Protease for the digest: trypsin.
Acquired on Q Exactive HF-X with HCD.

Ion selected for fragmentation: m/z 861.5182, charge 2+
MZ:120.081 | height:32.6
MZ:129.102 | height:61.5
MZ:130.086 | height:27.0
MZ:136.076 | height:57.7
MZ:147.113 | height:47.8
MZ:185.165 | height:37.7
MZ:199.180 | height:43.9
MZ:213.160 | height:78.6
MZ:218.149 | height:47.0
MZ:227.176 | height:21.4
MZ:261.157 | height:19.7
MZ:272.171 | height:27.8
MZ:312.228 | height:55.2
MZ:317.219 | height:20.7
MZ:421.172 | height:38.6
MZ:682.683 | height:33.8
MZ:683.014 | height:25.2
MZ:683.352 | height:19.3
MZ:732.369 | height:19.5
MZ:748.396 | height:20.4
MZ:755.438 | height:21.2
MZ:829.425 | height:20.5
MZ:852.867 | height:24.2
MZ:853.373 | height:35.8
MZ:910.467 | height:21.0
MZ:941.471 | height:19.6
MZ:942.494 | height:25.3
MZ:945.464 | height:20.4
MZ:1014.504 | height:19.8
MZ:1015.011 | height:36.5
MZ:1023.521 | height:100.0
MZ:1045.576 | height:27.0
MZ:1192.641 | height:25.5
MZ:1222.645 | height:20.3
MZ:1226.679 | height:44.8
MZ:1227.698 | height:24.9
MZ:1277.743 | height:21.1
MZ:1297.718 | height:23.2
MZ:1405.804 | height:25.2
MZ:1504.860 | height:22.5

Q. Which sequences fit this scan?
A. VLVLAPTRELANQVAK, probability 99%

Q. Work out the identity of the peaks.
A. 213.16 = b2; 129.10 = y1-H2O; 312.23 = b3; 147.11 = y1; 218.15 = y2; 1226.68 = y11; 185.17 = a2; 130.09 = y1-NH3; 1405.80 = b13; 1297.72 = y12; 1504.86 = b14; 755.44 = y14++; 1277.74 = b12; 317.22 = y3

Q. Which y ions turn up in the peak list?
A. y1, y2, y3, y11, y12 and y14.

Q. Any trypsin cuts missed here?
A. Yes, 1; the enzyme did not cut after R8.

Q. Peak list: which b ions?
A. b2, b3, b12, b13 and b14.